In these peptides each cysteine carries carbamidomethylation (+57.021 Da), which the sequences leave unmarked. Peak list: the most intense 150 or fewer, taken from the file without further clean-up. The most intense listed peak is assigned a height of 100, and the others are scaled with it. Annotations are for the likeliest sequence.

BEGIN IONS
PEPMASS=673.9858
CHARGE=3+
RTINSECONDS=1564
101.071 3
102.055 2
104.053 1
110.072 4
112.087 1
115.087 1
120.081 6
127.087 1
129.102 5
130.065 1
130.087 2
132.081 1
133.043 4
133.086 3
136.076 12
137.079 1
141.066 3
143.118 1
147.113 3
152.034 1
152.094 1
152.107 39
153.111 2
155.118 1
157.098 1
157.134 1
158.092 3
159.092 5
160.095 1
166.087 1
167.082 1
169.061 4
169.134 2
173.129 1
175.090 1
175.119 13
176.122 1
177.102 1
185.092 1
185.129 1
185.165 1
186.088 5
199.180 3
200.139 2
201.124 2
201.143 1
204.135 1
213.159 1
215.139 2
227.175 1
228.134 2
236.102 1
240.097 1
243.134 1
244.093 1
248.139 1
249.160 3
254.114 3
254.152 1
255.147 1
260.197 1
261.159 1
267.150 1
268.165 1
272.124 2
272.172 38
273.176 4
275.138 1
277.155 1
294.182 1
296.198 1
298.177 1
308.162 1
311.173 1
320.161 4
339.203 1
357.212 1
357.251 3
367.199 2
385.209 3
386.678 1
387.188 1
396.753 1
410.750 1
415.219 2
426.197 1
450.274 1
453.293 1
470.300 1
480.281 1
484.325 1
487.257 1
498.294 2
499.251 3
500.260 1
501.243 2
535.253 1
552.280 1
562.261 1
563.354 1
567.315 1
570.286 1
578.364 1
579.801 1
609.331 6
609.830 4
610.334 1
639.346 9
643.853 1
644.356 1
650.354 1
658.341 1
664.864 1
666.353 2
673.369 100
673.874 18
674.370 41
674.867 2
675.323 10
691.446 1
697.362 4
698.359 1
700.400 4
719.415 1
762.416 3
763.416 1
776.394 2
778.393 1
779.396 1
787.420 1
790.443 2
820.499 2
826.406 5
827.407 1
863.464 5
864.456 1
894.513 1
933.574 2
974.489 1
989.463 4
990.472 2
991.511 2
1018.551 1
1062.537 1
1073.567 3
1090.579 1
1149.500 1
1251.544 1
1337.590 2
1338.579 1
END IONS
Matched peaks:
102.06 → imm E
112.09 → imm R-NH3
133.04 → imm C(cam)
136.08 → imm Y
137.08 → imm Y 13C
158.09 → a2
169.06 → b2-NH3
175.12 → y1
176.12 → y1 13C
186.09 → b2
254.11 → int(PSS-H2O)
255.15 → a3
272.12 → int(PSS)
272.17 → y2
273.18 → y2 13C
385.21 → int(PSSL)
426.20 → int(K[+68.0262]ND)
498.29 → int(PSSLL)
501.24 → y4
552.28 → b6-H2O
570.29 → b6
666.35 → b7-NH3
697.36 → y5
698.36 → y5 13C
826.41 → y6
827.41 → y6 13C
989.46 → y7
990.47 → y7 13C
1149.50 → y8
1337.59 → y10
Peptide call: ANPSSLLSTCYEK[+68.0262]NDPR
Confidence in the match: 99%
Alternatives: n/a
Modified residues: crotonylation on K13 | Formula: C85H134N24O31S | Backbone bonds with an ion: 10 of 16 | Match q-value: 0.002 | Residues whose order the peaks leave open: A1-N2, P3-L6, S8-T9, N14-D15

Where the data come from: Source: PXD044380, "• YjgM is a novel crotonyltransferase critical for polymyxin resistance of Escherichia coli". The specimen is from Escherichia coli. Conditions of this sample: material: whole-cell protein; genotype: wild type; extract: crotonyl-lysine peptide enrichment. Digest: trypsin. Tandem mass spectra were obtained on Q Exactive by means of HCD fragmentation.